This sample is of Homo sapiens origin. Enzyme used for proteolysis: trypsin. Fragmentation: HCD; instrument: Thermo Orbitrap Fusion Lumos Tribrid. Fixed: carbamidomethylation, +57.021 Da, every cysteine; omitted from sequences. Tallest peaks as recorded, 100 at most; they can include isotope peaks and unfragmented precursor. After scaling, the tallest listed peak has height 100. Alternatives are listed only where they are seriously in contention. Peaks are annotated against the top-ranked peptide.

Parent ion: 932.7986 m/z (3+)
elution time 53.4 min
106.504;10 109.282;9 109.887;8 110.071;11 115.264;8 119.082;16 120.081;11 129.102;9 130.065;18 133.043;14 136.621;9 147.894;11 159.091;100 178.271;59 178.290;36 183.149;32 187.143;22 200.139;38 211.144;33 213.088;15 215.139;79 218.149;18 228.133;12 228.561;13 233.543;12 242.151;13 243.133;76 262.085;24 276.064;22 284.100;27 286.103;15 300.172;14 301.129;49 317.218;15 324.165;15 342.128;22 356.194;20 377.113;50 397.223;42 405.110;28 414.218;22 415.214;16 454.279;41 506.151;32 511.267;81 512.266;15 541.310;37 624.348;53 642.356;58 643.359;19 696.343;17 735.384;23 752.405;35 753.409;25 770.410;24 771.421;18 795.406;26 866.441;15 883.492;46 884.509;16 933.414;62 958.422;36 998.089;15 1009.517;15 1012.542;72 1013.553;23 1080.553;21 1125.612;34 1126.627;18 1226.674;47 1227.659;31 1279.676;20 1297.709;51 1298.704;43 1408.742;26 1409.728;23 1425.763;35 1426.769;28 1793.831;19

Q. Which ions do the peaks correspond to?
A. [(218.15, "y2 +AK"), (317.22, "y3 +V"), (454.28, "y4 +H"), (541.31, "y5 +S"), (642.36, "y6 +T"), (770.41, "y7 +Q"), (883.49, "y8 +L"), (1012.54, "y9 +E"), (1226.67, "y11 +TI"), (1297.71, "y12 +A"), (1425.76, "y13 +Q"), (243.13, "b2 +LE"), (958.42, "b8"), (129.10, "y1-18"), (200.14, "y2-18"), (624.35, "y6-18"), (752.41, "y7-18"), (1408.74, "y13-17"), (215.14, "a2"), (183.15, "int. PL-28"), (211.14, "int. PL"), (228.13, "int. NI"), (242.15, "int. IQ"), (262.09, "int. TC"), (276.06, "int. CD"), (300.17, "int. LW"), (301.13, "int. WN"), (324.17, "int. SHV"), (342.13, "int. DEP"), (356.19, "int. NIQ"), (377.11, "int. TCD"), (397.22, "int. PLW"), (405.11, "int. CDE"), (506.15, "int. ETCD"), (511.27, "int. PLWN"), (110.07, "imm(H)"), (133.04, "imm(C(cam))"), (159.09, "imm(W)"), (512.27, "int. PLWN isotope"), (643.36, "y6 isotope"), (753.41, "y7-18 isotope"), (1013.55, "y9 isotope"), (1298.70, "y12 isotope"), (1426.77, "y13 isotope")]

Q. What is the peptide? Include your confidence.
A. LETCDEPLWNIQATIELQTSHVAK
Probability correct: 99%

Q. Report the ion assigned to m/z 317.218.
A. For m/z 317.218, the assignment is y3: the last 3 residues (VAK), charge 1+.